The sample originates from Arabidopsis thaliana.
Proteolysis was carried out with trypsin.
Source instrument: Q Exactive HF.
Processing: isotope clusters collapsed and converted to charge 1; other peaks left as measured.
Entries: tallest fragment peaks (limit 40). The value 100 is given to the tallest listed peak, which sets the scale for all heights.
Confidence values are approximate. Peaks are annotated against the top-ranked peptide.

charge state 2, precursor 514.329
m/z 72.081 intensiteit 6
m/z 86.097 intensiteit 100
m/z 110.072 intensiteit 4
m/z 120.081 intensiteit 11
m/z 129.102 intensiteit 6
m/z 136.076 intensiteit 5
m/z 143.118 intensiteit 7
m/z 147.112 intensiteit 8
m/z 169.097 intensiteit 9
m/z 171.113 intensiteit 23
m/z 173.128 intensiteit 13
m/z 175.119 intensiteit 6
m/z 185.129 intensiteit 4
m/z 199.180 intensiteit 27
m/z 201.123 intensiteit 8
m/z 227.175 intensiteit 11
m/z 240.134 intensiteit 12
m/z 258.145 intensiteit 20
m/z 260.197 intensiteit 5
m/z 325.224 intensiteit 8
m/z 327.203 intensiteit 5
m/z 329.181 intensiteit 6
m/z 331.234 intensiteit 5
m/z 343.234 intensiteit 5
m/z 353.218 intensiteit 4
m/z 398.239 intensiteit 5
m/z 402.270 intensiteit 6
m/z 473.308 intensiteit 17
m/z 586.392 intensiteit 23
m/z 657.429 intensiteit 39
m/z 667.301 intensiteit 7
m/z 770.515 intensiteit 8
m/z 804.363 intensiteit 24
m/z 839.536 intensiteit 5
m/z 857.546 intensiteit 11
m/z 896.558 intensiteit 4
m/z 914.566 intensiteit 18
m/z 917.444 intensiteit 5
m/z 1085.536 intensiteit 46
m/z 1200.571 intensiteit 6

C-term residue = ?
The residue is lysine (K).

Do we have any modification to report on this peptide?
Negative.

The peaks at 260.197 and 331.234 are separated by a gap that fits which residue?
The gap is 71.037, which matches alanine (A), residue mass 71.037.

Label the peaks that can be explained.
86.097: Imm-L/I; 129.102: y1-H2O; 143.118: a2; 147.112: y1; 171.113: b2; 173.128: SL-CO internal; 185.129: LA internal; 201.123: SL internal; 240.134: b3-H2O; 258.145: b3; 260.197: y2; 327.203: AIAA internal; 329.181: GSLA internal; 331.234: y3; 353.218: b4-H2O; 402.270: y4; 473.308: y5; 586.392: y6; 657.429: y7; 770.515: y8; 839.536: y9-H2O; 857.546: y9; 896.558: y10-H2O; 914.566: y10

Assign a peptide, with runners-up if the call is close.
LGSLAIAAALK, 0.99

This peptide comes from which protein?
Acetyl-CoA acetyltransferase 2 (ACCT2, Q8S4Y1), residues 38 to 48 (not unique: other genes encoding it, 2).

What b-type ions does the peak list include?
b2 and b3.